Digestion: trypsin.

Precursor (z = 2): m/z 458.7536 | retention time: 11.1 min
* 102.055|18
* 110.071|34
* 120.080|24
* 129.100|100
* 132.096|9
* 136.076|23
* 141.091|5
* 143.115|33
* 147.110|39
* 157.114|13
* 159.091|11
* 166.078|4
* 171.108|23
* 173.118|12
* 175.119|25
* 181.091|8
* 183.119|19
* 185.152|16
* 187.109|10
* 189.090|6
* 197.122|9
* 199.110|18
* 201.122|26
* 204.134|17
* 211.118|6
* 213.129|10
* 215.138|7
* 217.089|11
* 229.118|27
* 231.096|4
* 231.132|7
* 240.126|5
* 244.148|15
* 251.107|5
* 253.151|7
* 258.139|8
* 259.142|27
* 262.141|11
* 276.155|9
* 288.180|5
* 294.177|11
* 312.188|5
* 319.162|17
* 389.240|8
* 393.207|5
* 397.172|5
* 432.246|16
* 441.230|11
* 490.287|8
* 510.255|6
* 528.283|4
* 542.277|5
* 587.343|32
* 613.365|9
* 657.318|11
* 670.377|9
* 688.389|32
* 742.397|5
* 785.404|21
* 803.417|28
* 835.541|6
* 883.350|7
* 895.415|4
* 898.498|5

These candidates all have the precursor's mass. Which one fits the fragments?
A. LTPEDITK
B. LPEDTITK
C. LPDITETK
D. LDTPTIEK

D, which is LDTPTIEK. Totals of matched b and y ions: 5 for A, 2 for B, 2 for C and 9 for D.

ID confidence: 99%
Peak annotations: 147.110: y1; 688.389: y6; 587.343: y5; 803.417: y7; 229.118: b2; 201.122: a2; 785.404: y7-18; 102.055: Imm-E; 294.177: y5^2; 670.377: y6-18; 276.155: y2; 490.287: y4; 389.240: y3; 510.255: b5-18; 393.207: y7-18^2